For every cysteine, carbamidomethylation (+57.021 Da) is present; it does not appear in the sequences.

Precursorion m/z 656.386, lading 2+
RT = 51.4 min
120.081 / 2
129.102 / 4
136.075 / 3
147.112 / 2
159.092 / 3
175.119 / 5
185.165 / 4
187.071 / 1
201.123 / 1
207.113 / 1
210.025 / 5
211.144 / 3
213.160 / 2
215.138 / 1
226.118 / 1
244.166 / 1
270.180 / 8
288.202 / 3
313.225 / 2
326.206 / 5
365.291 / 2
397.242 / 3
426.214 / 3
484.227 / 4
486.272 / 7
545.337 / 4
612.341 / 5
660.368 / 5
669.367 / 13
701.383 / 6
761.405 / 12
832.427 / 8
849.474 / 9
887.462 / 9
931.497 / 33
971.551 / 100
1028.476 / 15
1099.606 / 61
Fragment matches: [(971.551, "y9"), (1099.606, "y11"), (761.405, "y7"), (270.180, "b3"), (486.272, "y9++"), (660.368, "y6"), (175.119, "y1"), (185.165, "a2"), (545.337, "y5"), (211.144, "int PL"), (213.160, "b2"), (226.118, "int GAP"), (215.138, "int LT"), (201.123, "int LS")]
Putative IDs:
1. LVGAPLTDLSAVR: 99%
PTMs: none
Calculated mass: 1310.7558 Da
Intensity explained: 60%
Bonds covered: 7 of 12
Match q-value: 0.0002
Protein's organism: Chlamydomonas reinhardtii
Neutral mass: 1310.757 Da

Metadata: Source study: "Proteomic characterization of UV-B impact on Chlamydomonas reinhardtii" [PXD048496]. The material is from Chlamydomonas reinhardtii. Experimental condition: material: cells, membrane-enriched pellet; treatment: UV-B; time: 16 h; medium: High Salt Medium. The enzyme used for digestion was trypsin. The instrument in this experiment was Q Exactive HF.